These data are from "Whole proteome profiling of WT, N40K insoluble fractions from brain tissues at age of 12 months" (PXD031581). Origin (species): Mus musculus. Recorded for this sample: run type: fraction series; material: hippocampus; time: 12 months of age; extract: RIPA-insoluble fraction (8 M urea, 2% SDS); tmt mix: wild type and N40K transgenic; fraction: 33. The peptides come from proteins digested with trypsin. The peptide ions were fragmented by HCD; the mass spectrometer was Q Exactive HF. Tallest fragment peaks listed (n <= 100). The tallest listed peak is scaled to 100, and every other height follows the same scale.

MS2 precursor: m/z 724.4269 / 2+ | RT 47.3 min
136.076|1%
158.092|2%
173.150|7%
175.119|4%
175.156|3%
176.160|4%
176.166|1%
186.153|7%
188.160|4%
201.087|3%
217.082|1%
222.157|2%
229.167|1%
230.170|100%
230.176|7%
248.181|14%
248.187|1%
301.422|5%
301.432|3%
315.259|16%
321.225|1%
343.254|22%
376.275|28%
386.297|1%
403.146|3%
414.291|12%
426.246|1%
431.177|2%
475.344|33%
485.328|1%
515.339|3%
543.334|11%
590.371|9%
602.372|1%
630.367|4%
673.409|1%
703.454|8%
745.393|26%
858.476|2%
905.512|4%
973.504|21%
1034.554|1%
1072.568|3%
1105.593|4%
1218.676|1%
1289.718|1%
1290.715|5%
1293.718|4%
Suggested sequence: [TMT6plex]-IAESDIDVK[TMT6plex]
Probability correct: 99%
Modified residues: a TMT 6/10/11-plex tag on the N-terminus and a TMT 6/10/11-plex tag on K9
Molecular formula: C58[13C]8H112N12[15N]2O21
Calculated mass: 1446.8336 Da
Precursor error: +3.9 ppm
Intensity explained: 79%
Cleavages seen: 8 of 8
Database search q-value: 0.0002
Source protein: Pleckstrin homology domain-containing family A member 7 (Plekha7, Q3UIL6)
Labelled peaks: 201.09 int. AE, 217.08 int. ES, 230.17 intact tag, 315.26 a1, 343.25 b1, 376.28 y1, 386.30 a2, 403.15 int. AESD, 414.29 b2, 431.18 int. SDID, 475.34 y2, 515.34 a3, 543.33 b3, 590.37 y3, 602.37 a4, 630.37 b4, 703.45 y4, 745.39 b5, 858.48 b6, 905.51 y6, 973.50 b7, 1034.55 y7, 1072.57 b8, 1105.59 y8